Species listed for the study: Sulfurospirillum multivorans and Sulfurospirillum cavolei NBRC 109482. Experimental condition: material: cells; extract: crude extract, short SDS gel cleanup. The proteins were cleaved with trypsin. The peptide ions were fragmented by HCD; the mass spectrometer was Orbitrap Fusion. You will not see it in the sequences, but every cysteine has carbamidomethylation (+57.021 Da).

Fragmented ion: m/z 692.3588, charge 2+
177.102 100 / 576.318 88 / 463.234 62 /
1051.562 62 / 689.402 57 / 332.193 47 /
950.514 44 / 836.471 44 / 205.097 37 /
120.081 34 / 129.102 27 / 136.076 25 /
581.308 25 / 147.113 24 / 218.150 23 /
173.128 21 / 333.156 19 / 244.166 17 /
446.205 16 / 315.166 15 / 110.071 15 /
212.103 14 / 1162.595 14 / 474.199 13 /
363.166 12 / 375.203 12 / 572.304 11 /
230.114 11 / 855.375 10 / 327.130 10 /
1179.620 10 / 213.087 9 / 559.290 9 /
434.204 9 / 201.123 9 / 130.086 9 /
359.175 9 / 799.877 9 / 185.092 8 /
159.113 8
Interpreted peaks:
immonium F	120.081
y1-18	129.102
y1-17	130.086
y1	147.113
a2	177.102
y2-17	201.123
b2	205.097
QT-18 internal	212.103
y2	218.150
QT internal	230.114
y3-17	315.166
y3	332.193
b3	333.156
LMN internal	359.175
TNF internal	363.166
NFI internal	375.203
b4	434.204
y4-17	446.205
y4	463.234
y5-17	559.290
y5	576.318
y10-18^2	581.308
y6	689.402
y7	836.471
y8	950.514
y9	1051.562
y10-17	1162.595
y10	1179.620
ID: GFQTNFILMNAK
Match probability: 99%
Precursor error: +1.0 ppm
Matched intensity: 84%
Backbone bonds with an ion: 10 of 11
Observed mass: 1382.703 Da
Order not fixed by the main ion series: G1-F2